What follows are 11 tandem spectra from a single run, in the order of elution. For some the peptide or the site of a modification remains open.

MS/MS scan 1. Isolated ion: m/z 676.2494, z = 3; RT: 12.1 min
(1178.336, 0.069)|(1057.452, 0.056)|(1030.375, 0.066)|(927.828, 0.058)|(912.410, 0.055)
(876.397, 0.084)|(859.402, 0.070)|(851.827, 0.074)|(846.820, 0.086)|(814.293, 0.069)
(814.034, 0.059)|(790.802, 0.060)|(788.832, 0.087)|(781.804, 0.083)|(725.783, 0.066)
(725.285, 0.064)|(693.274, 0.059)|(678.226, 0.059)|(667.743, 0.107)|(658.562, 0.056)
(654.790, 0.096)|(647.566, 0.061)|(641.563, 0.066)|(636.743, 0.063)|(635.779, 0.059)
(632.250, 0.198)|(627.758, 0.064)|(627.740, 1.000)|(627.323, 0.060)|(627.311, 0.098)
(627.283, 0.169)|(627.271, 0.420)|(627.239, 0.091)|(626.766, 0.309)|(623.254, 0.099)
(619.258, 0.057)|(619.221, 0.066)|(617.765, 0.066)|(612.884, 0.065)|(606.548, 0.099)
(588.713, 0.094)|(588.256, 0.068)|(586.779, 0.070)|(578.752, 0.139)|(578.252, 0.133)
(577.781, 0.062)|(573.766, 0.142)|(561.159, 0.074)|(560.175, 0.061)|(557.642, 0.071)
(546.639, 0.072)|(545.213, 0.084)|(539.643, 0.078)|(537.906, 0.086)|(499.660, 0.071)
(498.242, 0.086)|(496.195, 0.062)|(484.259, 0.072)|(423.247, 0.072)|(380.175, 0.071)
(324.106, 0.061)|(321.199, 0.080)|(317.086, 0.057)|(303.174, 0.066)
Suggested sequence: SSC[Carbamidomethyl]NEGESSSTSY[Phospho]MHQR
Estimated confidence: 85%
Precursor error: +3.4 ppm
Neutral mass: 2025.726 Da
Matched peaks: 303.17 y2, 317.09 b3-H2O, 545.21 y8++, 560.18 b5-H2O, 561.16 b5-NH3, 632.25 y10++, 725.29 y12++, 725.78 y12++ iso1, 814.29 y5, 846.82 y14++

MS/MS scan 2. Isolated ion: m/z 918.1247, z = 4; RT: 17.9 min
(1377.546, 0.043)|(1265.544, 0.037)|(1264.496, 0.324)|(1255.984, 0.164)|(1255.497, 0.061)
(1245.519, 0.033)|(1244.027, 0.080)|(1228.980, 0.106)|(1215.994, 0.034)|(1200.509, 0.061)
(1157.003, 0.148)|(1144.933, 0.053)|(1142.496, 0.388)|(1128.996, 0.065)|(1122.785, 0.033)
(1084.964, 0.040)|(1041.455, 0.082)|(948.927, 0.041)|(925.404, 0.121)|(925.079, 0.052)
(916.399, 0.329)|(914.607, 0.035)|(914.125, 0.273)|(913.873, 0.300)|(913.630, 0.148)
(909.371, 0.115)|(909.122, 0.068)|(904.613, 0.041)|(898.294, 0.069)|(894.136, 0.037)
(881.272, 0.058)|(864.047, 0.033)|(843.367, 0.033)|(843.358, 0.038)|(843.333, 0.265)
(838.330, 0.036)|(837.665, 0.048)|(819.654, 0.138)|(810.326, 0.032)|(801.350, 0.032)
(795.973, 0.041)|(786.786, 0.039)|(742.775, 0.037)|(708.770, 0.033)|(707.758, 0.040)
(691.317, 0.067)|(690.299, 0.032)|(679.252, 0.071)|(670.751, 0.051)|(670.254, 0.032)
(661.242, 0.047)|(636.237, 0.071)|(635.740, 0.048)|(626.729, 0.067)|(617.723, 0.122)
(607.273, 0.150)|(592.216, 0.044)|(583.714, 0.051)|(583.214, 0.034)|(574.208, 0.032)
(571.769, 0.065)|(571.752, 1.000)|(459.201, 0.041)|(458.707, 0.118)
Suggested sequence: QRSDDES[Phospho]PSTSSGSSDADQRDPAAPEPEEQEER
Estimated confidence: 55%
Could also be: QRS[Phospho]DDESPSTSSGSSDADQRDPAAPEPEEQEER (confidence 35%)
The doubt is over which residue is modified.
Neutral mass: 3668.470 Da
Matched peaks (best match): 458.71 y7++, 571.75 y9++, 583.21 b10-H2O++, 583.71 b10-NH3++, 592.22 b10++, 607.27 y10++, 626.73 b11-H2O++, 635.74 b11++, 636.24 b11++ iso1, 670.25 b12-H2O++, 670.75 b12-H2O++ iso1, 679.25 b12++, 690.30 y5, 691.32 y12++, 707.76 b13++, 742.78 b14-NH3++, 795.97 b22+++, 801.35 y6-H2O, 819.65 b23+++, 843.33 b24+++, 881.27 b7-NH3, 898.29 b7, 913.63 prec-H2O++++, 913.87 prec-NH3++++, 914.13 prec-NH3++++ iso1, 916.40 y7, 1041.46 y18++, 1084.96 y19++, 1122.79 b31+++, 1142.50 y9, 1144.93 b21++, 1157.00 y21++, 1200.51 y22++, 1228.98 b23++, 1244.03 y23++, 1255.50 b24-H2O++, 1255.98 b24-NH3++, 1264.50 b24++, 1377.55 b26++

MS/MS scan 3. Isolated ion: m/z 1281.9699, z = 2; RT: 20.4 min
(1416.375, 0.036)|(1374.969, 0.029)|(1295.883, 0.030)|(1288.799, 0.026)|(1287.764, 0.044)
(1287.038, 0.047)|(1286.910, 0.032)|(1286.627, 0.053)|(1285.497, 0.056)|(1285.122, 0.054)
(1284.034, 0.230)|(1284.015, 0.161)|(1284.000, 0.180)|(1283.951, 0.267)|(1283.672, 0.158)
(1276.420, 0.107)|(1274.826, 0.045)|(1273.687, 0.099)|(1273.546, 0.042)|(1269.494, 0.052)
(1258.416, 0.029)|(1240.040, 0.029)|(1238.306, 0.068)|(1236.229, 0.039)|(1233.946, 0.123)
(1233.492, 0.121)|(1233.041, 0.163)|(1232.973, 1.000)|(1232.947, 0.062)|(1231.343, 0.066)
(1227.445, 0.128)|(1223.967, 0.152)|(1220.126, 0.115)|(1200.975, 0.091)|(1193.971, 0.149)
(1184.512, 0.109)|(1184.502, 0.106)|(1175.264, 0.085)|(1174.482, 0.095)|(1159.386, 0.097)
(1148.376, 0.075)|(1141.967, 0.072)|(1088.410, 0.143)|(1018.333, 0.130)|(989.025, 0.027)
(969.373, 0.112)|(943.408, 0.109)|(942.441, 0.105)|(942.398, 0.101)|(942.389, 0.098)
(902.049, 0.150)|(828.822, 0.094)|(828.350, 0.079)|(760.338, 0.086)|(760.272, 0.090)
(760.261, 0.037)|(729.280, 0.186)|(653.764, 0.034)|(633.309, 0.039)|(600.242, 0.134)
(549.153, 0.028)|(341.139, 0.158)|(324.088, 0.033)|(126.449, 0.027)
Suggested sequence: S[Phospho]KFDSDEEEEDTENVEAASS[Phospho]GK
Estimated confidence: 35%
Could also be: S[Phospho]KFDSDEEEEDTENVEAAS[Phospho]SGK (confidence 30%); SKFDS[Phospho]DEEEEDTENVEAASS[Phospho]GK (confidence 15%); SKFDS[Phospho]DEEEEDTENVEAAS[Phospho]SGK (confidence 10%)
The doubt is over which residue is modified.
Neutral mass: 2561.925 Da
Matched peaks (best match): 600.24 y6, 729.28 y7, 760.26 b6, 828.35 y8, 828.82 y15-H2O++, 942.39 y9, 1018.33 b8, 1232.97 prec-H3PO4++, 1258.42 b10-H2O, 1269.49 y12-H2O, 1276.42 b10

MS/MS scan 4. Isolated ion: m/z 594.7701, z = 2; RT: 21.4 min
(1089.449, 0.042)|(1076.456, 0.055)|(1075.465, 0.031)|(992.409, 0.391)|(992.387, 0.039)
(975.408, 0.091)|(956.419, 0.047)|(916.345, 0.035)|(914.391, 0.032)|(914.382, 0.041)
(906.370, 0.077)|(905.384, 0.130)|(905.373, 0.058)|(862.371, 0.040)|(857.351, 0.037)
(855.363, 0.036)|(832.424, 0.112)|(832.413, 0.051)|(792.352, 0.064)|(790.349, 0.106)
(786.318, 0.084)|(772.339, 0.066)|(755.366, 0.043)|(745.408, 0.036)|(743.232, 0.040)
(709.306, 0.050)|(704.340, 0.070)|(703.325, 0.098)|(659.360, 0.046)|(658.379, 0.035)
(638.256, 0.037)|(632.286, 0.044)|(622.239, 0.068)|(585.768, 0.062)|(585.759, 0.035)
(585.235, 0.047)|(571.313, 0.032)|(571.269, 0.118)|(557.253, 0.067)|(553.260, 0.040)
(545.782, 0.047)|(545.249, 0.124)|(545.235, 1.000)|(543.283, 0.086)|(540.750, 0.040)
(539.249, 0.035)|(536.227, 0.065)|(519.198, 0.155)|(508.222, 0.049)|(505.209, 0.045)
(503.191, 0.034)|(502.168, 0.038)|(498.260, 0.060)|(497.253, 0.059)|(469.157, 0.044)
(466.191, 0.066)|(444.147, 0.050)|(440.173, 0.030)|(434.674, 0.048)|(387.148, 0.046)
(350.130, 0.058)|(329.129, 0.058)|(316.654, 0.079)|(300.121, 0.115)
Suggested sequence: VPSDSAITY[Phospho]R
Estimated confidence: 99%
Precursor error: +2.8 ppm
Neutral mass: 1187.526 Da
Matched peaks: 300.12 int(PSD), 387.15 int(PSDS), 502.17 y3-NH3, 519.20 y3, 536.23 y9-H2O++, 539.25 b6-H2O, 545.24 y9++, 545.78 prec-H3PO4++, 557.25 b6, 571.27 int(PSDSAI), 585.76 prec-H2O++, 632.29 y4, 703.33 y5, 772.34 y6-H2O, 790.35 y6, 905.37 y7, 992.41 y8, 1089.45 y9

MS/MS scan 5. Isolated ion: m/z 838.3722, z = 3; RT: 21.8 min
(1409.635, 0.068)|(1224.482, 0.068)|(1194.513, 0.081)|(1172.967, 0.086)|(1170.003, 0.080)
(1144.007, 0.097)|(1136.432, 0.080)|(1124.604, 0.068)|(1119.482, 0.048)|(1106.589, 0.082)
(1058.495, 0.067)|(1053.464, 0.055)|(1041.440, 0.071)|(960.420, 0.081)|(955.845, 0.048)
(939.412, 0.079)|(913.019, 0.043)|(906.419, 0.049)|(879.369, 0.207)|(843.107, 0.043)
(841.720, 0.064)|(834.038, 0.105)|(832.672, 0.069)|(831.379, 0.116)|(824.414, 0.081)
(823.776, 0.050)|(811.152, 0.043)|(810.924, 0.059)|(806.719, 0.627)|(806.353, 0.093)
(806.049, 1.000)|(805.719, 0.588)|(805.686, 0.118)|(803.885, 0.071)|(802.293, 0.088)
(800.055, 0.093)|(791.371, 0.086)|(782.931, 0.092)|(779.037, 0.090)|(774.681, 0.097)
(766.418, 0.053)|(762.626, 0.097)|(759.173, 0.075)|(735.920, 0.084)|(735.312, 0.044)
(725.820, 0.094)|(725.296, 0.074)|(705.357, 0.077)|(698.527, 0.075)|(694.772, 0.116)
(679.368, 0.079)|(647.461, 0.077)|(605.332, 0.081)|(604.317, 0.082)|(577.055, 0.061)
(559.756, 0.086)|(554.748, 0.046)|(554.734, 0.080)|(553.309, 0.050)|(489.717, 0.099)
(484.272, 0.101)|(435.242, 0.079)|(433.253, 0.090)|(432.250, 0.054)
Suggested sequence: AVRPEVNTVASS[Phospho]DEVC[Carbamidomethyl]DGDREK
Estimated confidence: 75%
Could also be: AVRPEVNTVAS[Phospho]SDEVC[Carbamidomethyl]DGDREK (confidence 10%)
The doubt is over which residue is modified.
Neutral mass: 2512.095 Da
Matched peaks (best match): 432.25 y3, 489.72 y8++, 553.31 b5, 725.30 y13-H3PO4++, 766.42 b7, 805.72 prec-H3PO4+++, 806.05 prec-H3PO4+++ iso1, 879.37 y7, 906.42 b17-H3PO4++, 960.42 y8-H2O, 1041.44 b19++, 1106.59 b11-H2O, 1119.48 b20++, 1124.60 b11

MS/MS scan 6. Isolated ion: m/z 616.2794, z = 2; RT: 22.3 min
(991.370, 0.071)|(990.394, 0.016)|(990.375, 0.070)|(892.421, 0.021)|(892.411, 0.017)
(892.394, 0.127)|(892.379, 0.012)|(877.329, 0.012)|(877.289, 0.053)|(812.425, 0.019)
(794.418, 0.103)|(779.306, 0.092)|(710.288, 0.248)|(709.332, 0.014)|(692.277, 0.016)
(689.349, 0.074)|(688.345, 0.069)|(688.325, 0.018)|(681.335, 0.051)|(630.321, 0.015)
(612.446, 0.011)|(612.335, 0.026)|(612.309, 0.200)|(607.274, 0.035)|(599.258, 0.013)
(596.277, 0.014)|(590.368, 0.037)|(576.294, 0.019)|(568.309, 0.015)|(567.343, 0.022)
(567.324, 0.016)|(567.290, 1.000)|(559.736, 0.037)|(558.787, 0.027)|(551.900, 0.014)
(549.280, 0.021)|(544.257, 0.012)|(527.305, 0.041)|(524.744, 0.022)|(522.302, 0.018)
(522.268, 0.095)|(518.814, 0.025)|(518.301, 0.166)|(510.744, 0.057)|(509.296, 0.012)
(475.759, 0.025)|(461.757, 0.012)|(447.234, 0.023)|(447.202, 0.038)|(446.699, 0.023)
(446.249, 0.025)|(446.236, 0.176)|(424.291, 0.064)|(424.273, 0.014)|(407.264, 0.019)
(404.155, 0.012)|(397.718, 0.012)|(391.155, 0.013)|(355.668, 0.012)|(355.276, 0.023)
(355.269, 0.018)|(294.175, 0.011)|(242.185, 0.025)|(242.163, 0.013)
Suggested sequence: LKLS[Phospho]PS[Phospho]PSSR
Estimated confidence: 99%
Precursor error: +2.6 ppm
Neutral mass: 1230.544 Da
Matched peaks: 242.19 b2, 355.27 b3, 424.29 b4-H3PO4, 446.24 y4, 446.70 y8-H3PO4++, 510.74 y9-H3PO4++, 522.27 b4, 559.74 y9++, 567.29 prec-H3PO4++, 607.27 prec-H2O++, 612.31 y6-H3PO4, 688.35 b6-H3PO4, 692.28 y6-H2O, 710.29 y6, 779.31 y7-H3PO4, 877.29 y7, 892.39 y8-H3PO4, 990.38 y8, 991.37 y8 iso1

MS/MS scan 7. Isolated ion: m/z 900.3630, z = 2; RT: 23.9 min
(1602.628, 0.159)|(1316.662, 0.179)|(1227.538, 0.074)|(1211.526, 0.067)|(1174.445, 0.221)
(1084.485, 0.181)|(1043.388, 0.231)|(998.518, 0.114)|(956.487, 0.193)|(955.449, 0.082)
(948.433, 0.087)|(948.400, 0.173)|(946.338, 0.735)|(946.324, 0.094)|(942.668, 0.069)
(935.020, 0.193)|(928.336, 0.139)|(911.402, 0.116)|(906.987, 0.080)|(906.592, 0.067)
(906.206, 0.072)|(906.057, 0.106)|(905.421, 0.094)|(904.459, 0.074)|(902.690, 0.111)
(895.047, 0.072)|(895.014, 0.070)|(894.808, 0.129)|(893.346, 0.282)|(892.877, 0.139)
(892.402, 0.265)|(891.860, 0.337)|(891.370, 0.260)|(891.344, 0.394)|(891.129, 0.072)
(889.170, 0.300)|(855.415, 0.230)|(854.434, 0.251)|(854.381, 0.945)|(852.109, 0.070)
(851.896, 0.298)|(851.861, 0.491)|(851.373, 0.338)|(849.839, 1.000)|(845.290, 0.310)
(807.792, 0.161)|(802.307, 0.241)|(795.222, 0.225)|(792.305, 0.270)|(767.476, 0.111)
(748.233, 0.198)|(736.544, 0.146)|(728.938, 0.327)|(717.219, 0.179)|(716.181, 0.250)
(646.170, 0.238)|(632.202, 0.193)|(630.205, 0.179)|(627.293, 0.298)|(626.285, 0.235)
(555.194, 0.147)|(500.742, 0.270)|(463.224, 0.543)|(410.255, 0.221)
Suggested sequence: TPMY[Phospho]GSQTPMYGSGSR
Estimated confidence: 98%
Precursor error: +3.3 ppm
Neutral mass: 1798.711 Da
Matched peaks: 463.22 y5, 626.29 y6, 630.21 b5, 717.22 b6, 792.31 y14-H2O++, 845.29 b7, 849.84 y15++, 851.37 prec-H3PO4++, 854.38 y8, 891.34 prec-H2O++, 891.86 prec-NH3++, 928.34 b8-H2O, 946.34 b8, 955.45 y9, 1043.39 b9, 1174.45 b10, 1227.54 y12

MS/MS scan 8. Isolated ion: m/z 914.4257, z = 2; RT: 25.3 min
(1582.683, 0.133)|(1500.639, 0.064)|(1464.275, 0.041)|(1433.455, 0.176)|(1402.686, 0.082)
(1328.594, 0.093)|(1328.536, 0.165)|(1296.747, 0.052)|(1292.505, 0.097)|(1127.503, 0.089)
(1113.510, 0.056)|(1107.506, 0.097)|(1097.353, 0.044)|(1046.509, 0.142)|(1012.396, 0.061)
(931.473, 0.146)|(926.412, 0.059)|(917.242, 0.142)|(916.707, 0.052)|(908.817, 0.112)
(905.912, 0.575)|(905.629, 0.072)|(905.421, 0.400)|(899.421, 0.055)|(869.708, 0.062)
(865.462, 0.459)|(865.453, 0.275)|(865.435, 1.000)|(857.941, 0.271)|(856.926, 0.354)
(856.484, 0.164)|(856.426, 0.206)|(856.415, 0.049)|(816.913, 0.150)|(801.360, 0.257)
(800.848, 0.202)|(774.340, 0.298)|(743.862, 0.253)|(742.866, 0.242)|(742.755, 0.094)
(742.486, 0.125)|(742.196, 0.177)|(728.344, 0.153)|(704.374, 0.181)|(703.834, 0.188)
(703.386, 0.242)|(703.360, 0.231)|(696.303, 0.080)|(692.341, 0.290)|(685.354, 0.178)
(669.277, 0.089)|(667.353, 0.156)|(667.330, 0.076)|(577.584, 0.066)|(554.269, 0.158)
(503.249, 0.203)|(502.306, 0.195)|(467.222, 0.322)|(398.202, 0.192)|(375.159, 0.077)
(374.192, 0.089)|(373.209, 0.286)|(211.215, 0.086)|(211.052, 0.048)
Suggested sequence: NLTSSS[Phospho]LNDISDKPEK
Estimated confidence: 55%
Could also be: NLTS[Phospho]SSLNDISDKPEK (confidence 20%); NLTSS[Phospho]SLNDISDKPEK (confidence 10%); NLT[Phospho]SSSLNDISDKPEK (confidence 5%)
The doubt is over which residue is modified.
Neutral mass: 1826.837 Da
Matched peaks (best match): 373.21 y3, 398.20 b4-H2O, 503.25 b5, 685.35 b7-H3PO4, 703.36 y6, 800.85 y14++, 865.44 prec-H3PO4++, 905.42 prec-H2O++, 905.91 prec-NH3++, 931.47 y8, 1012.40 b9, 1582.68 y14-H2O

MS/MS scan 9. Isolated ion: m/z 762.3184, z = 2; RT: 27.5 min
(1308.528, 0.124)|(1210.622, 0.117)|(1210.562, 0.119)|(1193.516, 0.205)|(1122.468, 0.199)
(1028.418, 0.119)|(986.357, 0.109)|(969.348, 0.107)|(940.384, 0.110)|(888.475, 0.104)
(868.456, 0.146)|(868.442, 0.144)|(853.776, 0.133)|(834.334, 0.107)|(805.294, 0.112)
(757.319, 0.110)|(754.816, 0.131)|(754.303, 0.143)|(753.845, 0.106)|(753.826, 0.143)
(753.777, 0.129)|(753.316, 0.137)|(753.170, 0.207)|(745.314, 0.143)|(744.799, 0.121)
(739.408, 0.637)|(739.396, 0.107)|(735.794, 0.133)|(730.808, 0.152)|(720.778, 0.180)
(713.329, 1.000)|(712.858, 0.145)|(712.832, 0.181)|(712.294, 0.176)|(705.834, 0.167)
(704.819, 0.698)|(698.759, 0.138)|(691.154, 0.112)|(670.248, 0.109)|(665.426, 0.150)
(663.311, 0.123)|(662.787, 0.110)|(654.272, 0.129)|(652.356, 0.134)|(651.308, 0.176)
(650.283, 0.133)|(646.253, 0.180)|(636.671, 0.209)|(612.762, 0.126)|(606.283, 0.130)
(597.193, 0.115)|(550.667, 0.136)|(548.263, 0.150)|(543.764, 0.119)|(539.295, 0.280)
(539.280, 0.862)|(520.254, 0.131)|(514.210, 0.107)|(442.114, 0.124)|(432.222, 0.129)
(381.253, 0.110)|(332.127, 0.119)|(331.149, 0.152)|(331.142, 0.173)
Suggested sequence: TNDAS[Phospho]SESIASFSK
Estimated confidence: 60%
Could also be: TNDASS[Phospho]ESIASFSK (confidence 35%)
The doubt is over which residue is modified.
Neutral mass: 1522.622 Da
Matched peaks (best match): 539.28 y5, 548.26 y11-H3PO4++, 646.25 y12-NH3++, 652.36 y6, 713.33 prec-H3PO4++, 739.40 y7, 753.32 prec-H2O++, 868.44 y8, 1122.47 y10, 1193.52 y11, 1210.56 y12-H3PO4, 1308.53 y12

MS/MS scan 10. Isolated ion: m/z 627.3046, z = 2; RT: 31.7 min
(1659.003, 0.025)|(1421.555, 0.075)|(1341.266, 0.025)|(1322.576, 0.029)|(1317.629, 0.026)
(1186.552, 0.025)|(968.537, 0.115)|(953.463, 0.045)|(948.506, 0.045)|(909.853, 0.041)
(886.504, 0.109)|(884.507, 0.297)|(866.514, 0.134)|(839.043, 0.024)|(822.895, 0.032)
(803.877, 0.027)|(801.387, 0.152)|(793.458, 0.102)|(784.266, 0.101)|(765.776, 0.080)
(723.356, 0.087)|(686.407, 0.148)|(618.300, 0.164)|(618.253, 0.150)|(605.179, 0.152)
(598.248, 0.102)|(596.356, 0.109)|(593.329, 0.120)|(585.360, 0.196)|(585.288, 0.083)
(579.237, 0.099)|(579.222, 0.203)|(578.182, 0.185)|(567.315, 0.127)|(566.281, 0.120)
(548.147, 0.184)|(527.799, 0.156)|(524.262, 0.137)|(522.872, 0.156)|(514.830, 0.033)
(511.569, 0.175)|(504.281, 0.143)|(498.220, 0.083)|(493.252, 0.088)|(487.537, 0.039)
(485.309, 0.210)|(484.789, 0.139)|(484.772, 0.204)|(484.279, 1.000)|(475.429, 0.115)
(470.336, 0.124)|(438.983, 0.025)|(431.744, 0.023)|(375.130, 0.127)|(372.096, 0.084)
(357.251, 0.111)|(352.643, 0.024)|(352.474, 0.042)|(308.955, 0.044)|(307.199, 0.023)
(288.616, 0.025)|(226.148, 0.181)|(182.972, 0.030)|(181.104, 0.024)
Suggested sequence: TST[Phospho]PTTDLPIK
Estimated confidence: 90%
Could also be: TS[Phospho]TPTTDLPIK (confidence 5%)
The doubt is over which residue is modified.
Precursor error: -0.4 ppm
Neutral mass: 1252.595 Da
Matched peaks (best match): 357.25 y3, 470.34 y4, 484.28 y9-H3PO4++, 524.26 y9-H2O++, 527.80 y10-H3PO4++, 585.36 y5, 618.30 prec-H2O++, 686.41 y6, 784.27 b7, 884.51 y8

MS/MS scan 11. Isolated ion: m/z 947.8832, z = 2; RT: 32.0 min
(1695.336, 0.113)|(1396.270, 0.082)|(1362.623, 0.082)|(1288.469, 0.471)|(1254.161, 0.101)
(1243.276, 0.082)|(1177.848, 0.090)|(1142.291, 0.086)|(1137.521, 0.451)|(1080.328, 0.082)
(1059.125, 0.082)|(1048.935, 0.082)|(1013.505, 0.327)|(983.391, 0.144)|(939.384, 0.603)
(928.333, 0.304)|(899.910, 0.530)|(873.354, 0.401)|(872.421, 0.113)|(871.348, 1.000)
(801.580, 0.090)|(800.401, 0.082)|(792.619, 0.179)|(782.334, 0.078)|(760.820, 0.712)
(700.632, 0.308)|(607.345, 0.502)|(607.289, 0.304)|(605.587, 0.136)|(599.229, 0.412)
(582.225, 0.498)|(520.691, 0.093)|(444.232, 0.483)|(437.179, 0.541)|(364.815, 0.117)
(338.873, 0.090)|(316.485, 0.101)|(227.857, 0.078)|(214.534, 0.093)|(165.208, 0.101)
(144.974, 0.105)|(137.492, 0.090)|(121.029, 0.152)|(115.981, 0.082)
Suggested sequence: IYC[Carbamidomethyl]VAC[Carbamidomethyl]QELDS[Phospho]DVDK
Estimated confidence: 90%
Precursor error: -0.4 ppm
Neutral mass: 1893.752 Da
Matched peaks: 437.18 b3, 607.29 b5, 760.82 y13-H3PO4++, 871.35 y7, 939.38 prec-NH3++, 1137.52 b9, 1288.47 y10

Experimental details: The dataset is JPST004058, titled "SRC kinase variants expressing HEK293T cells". The biological source of the sample is Homo sapiens. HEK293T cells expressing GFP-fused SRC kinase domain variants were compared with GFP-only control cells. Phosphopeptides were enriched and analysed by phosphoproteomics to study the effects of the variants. Recorded for this sample: strain: HEK293T; material: cell lysate; extract: TiO2 phosphopeptide enrichment. Proteins were subjected to digestion with trypsin.